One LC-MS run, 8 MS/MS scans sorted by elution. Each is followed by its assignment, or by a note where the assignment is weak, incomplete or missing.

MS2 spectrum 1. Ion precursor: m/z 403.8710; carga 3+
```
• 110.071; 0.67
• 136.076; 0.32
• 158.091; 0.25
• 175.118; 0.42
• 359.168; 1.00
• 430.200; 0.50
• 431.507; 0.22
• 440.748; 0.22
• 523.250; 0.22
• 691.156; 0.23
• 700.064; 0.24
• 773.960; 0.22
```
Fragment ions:
136.076	imm Y
158.091	y1-NH3
175.118	y1
359.168	b3
430.200	b4
ID: RSDAVGTYQGR, probability 90%

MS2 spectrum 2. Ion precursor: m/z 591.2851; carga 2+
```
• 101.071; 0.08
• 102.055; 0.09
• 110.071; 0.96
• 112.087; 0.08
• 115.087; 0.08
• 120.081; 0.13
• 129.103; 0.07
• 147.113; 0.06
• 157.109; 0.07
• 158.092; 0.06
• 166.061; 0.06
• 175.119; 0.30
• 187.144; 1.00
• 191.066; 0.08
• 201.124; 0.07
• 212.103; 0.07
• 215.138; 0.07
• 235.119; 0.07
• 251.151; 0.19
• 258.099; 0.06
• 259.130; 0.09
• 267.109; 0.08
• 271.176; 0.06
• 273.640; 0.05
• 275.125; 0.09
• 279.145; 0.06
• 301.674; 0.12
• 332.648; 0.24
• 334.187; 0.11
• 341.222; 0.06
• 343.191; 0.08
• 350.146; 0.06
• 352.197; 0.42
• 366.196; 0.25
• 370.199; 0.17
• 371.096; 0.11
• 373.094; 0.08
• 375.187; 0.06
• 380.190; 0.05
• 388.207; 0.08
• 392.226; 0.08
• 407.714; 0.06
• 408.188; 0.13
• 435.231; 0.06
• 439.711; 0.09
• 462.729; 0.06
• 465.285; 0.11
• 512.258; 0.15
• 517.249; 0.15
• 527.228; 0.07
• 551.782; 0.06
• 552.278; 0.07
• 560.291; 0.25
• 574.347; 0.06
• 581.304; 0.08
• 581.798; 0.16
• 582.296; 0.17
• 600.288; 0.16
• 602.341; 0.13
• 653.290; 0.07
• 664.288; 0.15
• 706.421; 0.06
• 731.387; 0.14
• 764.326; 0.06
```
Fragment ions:
102.055	imm E
110.071	imm H
187.144	a2
191.066	y2
215.138	b2
251.151	internal-IH
267.109	internal-HE
301.674	b5++
334.187	b3-H2O
350.146	y6-H2O++
352.197	b3
366.196	b6++
380.190	internal-LHE
388.207	internal-HLH
439.711	b7++
465.285	b4
517.249	internal-HLHE
527.228	internal-LHEM(+15.99)
574.347	a5
602.341	b5
653.290	y6-CH4SO
731.387	b6
ID: TIHLHEM(+15.99)IDG, probability 99%

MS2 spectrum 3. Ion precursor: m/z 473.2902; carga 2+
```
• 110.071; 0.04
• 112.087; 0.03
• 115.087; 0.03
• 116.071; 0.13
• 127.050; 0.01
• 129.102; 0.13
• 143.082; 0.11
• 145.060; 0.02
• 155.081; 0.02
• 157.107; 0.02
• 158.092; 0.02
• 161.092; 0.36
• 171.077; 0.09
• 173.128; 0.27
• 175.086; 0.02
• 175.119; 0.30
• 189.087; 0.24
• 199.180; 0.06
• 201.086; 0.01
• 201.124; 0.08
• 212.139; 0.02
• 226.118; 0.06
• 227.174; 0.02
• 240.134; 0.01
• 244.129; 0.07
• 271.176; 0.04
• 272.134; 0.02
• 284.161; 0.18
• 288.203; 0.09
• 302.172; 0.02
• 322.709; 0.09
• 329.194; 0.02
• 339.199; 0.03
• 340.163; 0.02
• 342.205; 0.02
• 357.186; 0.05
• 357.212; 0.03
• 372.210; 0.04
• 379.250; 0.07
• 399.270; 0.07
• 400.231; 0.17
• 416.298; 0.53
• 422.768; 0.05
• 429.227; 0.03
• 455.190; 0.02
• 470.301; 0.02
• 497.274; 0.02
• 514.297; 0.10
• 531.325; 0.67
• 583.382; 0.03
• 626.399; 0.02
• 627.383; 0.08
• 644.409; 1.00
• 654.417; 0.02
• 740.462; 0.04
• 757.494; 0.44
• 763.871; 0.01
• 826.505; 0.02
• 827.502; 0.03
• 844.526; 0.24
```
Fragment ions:
112.087	imm R-NH3
157.107	y1-H2O
158.092	y1-NH3
161.092	a2
171.077	b2-H2O
173.128	internal-SL-CO
175.119	y1
189.087	b2
199.180	internal-LL-CO
201.124	internal-SL
227.174	internal-LL
244.129	internal-DK
271.176	y2-NH3
284.161	b3-H2O
288.203	y2
302.172	b3
322.709	y5++
342.205	internal-LLD
357.212	internal-LDK
379.250	y6++
399.270	y3-NH3
416.298	y3
422.768	y7++
470.301	internal-LLDK
514.297	y4-NH3
531.325	y4
626.399	y5-H2O
627.383	y5-NH3
644.409	y5
740.462	y6-NH3
757.494	y6
827.502	y7-NH3
844.526	y7
ID: TSLLDKIR, probability 99%

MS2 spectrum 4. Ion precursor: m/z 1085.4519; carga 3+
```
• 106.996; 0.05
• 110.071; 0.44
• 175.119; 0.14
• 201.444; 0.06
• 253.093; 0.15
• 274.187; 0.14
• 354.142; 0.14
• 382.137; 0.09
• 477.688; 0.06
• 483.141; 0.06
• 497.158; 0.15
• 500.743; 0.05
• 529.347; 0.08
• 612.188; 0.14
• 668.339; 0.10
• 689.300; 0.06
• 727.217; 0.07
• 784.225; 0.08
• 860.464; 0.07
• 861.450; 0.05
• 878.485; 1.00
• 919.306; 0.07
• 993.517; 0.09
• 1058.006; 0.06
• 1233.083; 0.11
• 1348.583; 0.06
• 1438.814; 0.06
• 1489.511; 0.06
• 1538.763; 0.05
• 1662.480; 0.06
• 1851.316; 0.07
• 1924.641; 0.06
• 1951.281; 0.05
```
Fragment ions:
110.071	imm H
175.119	y1
253.093	internal-DH
274.187	y2
354.142	a3
382.137	b3
497.158	b4
612.188	b5
668.339	y6
727.217	b6
784.225	b7
860.464	y8-H2O
861.450	y8-NH3
878.485	y8
993.517	y9
ID: (+42.01)-SDHDDDGYEM(+15.99)PDREEFQHDPLGHAEVR, probability 90%

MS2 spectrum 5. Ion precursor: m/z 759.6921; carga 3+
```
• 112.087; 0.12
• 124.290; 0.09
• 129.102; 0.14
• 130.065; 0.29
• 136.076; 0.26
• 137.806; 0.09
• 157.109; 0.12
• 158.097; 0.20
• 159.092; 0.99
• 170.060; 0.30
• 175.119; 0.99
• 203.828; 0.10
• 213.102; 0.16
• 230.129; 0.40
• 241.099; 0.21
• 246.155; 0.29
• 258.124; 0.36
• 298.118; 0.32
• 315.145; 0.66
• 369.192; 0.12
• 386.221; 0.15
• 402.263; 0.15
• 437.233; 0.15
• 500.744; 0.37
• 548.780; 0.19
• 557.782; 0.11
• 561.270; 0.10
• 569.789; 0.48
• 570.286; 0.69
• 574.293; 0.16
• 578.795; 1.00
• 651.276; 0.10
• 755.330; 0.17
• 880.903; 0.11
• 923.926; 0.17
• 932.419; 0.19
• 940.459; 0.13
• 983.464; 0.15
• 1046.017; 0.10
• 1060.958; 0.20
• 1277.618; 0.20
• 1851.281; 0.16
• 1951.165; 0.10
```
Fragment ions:
112.087	imm R-NH3
136.076	imm Y
157.109	y1-H2O
159.092	imm W
175.119	y1
230.129	a2
258.124	b2
315.145	b3
402.263	y3
437.233	y7++
569.789	y10-H2O++
570.286	y10-NH3++
578.795	y10++
880.903	b17++
923.926	y17-NH3++
932.419	y17++
ID: WAGVSGYVEGDPADAERDARR, probability 90%

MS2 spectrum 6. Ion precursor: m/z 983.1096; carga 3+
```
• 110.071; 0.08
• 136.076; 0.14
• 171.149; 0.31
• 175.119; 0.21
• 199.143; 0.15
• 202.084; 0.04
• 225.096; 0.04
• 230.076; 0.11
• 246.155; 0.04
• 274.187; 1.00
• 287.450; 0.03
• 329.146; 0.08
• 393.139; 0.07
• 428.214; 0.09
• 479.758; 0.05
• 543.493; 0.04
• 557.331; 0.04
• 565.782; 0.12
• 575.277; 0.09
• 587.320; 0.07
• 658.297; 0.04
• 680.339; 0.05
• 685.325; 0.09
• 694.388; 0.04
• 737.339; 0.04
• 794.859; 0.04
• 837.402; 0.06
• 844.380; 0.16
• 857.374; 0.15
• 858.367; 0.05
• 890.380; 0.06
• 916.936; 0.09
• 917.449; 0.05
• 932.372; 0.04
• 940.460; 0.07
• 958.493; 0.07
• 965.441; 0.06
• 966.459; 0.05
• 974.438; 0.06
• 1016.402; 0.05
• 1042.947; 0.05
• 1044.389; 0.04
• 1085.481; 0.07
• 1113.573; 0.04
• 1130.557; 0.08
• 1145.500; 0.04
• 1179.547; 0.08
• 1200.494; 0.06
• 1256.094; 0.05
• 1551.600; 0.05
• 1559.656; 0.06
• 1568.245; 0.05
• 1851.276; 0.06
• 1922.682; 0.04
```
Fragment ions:
110.071	imm H
136.076	imm Y
171.149	a2
175.119	y1
199.143	b2
230.076	internal-ND
274.187	y2
329.146	internal-VND
393.139	internal-NDY
428.214	b4
479.758	y8++
565.782	y10++
575.277	y5
737.339	y13++
794.859	y14++
916.936	y16++
958.493	y8
965.441	y17-H2O++
974.438	y17++
1130.557	y10
ID: VVNDYANSHDMLDDLDGDNLRGEDVR, probability 90%

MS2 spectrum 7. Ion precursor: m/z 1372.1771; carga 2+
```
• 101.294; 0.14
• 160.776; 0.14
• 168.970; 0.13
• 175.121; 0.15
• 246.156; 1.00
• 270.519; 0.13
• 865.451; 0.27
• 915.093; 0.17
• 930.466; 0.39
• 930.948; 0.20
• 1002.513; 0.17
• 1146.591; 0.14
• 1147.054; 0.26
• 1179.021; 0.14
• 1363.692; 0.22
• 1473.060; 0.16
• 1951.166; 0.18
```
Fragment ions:
175.121	y1
246.156	y2
865.451	y7
930.466	y15++
930.948	b17-H2O++
1002.513	y8
ID: AGEPLTVTDEGREWTVHPFLFDAR, probability 60%

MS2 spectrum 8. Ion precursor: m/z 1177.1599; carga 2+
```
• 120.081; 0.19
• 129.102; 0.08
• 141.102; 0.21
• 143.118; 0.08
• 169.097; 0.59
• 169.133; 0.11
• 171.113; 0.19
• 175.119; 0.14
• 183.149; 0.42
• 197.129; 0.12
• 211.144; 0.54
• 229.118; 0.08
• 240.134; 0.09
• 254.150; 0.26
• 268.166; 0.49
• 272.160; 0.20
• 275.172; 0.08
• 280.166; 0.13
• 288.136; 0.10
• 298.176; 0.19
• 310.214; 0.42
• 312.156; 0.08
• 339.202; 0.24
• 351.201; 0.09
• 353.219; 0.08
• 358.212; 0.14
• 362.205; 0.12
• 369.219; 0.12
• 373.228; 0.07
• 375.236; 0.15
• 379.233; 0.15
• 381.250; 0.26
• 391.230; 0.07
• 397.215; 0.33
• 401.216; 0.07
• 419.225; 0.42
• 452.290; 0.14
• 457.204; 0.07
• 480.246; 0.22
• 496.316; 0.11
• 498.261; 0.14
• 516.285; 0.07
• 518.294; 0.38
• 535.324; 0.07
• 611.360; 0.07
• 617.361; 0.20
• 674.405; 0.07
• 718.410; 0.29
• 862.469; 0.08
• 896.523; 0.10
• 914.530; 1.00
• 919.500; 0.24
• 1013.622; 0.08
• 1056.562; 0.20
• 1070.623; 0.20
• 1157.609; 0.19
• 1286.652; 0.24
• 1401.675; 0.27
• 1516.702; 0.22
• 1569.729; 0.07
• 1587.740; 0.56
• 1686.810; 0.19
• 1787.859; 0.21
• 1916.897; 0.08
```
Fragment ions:
120.081	imm F
129.102	y1-H2O
143.118	a2
171.113	b2
254.150	b3-H2O
272.160	b3
275.172	y3
280.166	internal-PVT-H2O
298.176	internal-PVT
310.214	internal-PLV
353.219	internal-VGVP
358.212	internal-FPL
362.205	y4
381.250	internal-PLVA
401.216	b4-H2O
419.225	b4
452.290	internal-PLVAA
496.316	internal-PVTVV
516.285	b5
518.294	y6
611.360	b6-H2O
617.361	y7
718.410	y8
896.523	y10-H2O
914.530	y10
1070.623	y12
ID: IGTFPLVAAANEVGVPVTVVGSGAK, probability 90%
Probable second peptide in the scan: VAPAVETVADDETHGSTWISLR, 2+, precursor 1177.58. Ions: y1 175.119, b3 268.166, b4 339.202, y3 375.236, y8 919.500, y9 1056.562, y10 1157.609, y11 1286.652, y12 1401.675, y13 1516.702, y14 1587.740, y15 1686.810, y16 1787.859, y17 1916.897

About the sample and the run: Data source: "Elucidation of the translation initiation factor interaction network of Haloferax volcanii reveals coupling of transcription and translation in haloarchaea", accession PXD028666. Organism: Haloferax volcanii. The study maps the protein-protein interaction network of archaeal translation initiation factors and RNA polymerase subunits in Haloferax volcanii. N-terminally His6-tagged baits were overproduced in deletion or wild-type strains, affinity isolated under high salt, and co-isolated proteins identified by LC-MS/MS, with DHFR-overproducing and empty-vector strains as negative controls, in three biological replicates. The sample: material: cytoplasmic extract, nickel affinity eluate; extract: His6-tag co-affinity isolation, tryptic digest. The peptides come from proteins digested with trypsin. MS instrument: LTQ Orbitrap Velos | fragmentation: HCD.